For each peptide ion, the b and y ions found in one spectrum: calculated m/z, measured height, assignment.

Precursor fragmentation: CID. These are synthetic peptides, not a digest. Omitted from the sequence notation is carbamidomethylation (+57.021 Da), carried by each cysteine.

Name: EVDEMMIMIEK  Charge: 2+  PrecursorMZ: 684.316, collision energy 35
229.118	3	b2
276.155	15	y2
344.145	2	b3
389.239	29	y3
473.188	5	b4
512.747	2	y8^2
520.280	100	y4
570.261	10	y9^2
604.228	9	b5
619.795	3	y10^2
633.364	65	y5
735.269	9	b6
764.404	62	y6
848.353	19	b7
895.445	49	y7
979.393	11	b8
1024.488	10	y8
1092.477	10	b9
1139.515	38	y9
1221.520	5	b10

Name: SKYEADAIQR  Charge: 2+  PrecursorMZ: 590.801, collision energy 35
175.119	1	y1
216.134	18	b2
303.178	6	y2
379.198	13	b3
416.262	6	y3
483.238	1	y8^2
487.299	24	y4
508.240	9	b4
547.285	6	y9^2
579.277	8	b5
602.326	19	y5
673.363	33	y6
694.304	13	b6
765.341	4	b7
802.405	41	y7
878.425	6	b8
965.469	100	y8
1006.484	4	b9

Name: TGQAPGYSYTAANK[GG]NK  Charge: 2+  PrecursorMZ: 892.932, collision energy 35
287.135	5	b3
358.172	14	b4
503.294	4	y3
512.246	1	b6
617.337	11	y4
665.823	2	y11^2
675.310	8	b7
688.374	14	y5
714.349	100	y12^2
749.868	34	y13^2
759.411	11	y6
762.342	5	b8
813.897	4	y14^2
819.879	2	b15^2
842.408	2	y15^2
860.458	14	y7
925.405	4	b9
1023.522	12	y8
1026.453	4	b10
1097.490	3	b11
1110.554	27	y9
1168.527	5	b12
1273.617	5	y10
1282.570	3	b13
1330.639	5	y11
1427.691	71	y12
1498.729	4	y13
1524.708	2	b14

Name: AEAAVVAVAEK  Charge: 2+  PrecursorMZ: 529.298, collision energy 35
201.087	30	b2
272.124	28	b3
276.155	7	y2
308.687	5	y6^2
343.161	28	b4
347.193	25	y3
358.221	2	y7^2
429.258	6	y9^2
442.230	60	b5
446.261	36	y4
493.779	7	y10^2
517.298	44	y5
541.298	21	b6
612.335	32	b7
616.366	100	y6
711.404	23	b8
715.435	67	y7
782.441	12	b9
786.472	31	y8
857.509	87	y9
911.483	16	b10

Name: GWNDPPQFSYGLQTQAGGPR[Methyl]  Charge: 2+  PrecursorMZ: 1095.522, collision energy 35
400.230	1	y4
471.267	1	y5
700.374	3	y7
795.342	2	b7
810.910	1	y15^2
828.432	4	y8
859.436	100	y16^2
916.950	5	y17^2
941.516	2	y9
942.410	7	b8
973.971	2	y18^2
998.538	9	y10
1029.443	2	b9
1161.601	5	y11
1192.506	3	b10
1248.633	13	y12
1249.527	3	b11
1362.611	1	b12
1395.702	5	y13
1490.670	2	b13
1620.813	3	y15
1717.866	3	y16
1719.776	1	b15
1790.813	1	b16